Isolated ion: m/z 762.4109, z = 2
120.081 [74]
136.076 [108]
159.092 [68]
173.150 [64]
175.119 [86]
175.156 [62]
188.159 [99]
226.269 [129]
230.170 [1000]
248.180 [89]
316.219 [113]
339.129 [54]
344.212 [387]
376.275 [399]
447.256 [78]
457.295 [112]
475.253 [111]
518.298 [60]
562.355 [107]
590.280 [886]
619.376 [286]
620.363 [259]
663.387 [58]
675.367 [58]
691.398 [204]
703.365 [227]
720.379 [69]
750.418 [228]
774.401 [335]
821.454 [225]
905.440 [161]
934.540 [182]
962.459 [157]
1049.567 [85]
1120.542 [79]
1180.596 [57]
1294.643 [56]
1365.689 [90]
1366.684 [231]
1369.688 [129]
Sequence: [+229.1629]-NMDIAMGWK[+229.1629]
ID confidence: near certain
Mods: a TMT 6/10/11-plex tag on the N-terminus and a TMT 6/10/11-plex tag on K9
Calculated mass: 1522.8042 Da
Intensity explained: 71%
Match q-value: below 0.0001
Protein: tRNA methyltransferase 10 homolog C (TRMT10C, Q7L0Y3)
Protein positions: 186-194
Organism: Homo sapiens
Neutral mass: 1522.807 Da
Stretches of unproven order: none
Ions assigned: 376.275 = y1 | 562.355 = y2 | 619.376 = y3 | 750.418 = y4 | 821.454 = y5 | 934.540 = y6 | 1049.567 = y7 | 1180.596 = y8 | 344.212 = b1 | 475.253 = b2 | 590.280 = b3 | 703.365 = b4 | 774.401 = b5 | 905.440 = b6 | 962.459 = b7 | 316.219 = a1 | 447.256 = a2 | 675.367 = a4 | 159.092 = imm W | 230.170 = intact tag

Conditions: The sample analysed here came from Homo sapiens. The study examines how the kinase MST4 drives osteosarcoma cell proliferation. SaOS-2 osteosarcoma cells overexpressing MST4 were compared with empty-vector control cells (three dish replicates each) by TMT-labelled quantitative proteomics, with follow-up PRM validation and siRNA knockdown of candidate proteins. Experimental condition: strain: SaOS-2; material: osteosarcoma cells; tmt mix: MST4 overexpression and empty vector control, three replicates each. Digestion of the proteins employed trypsin. Note that the data were acquired on Orbitrap Fusion with HCD fragmentation.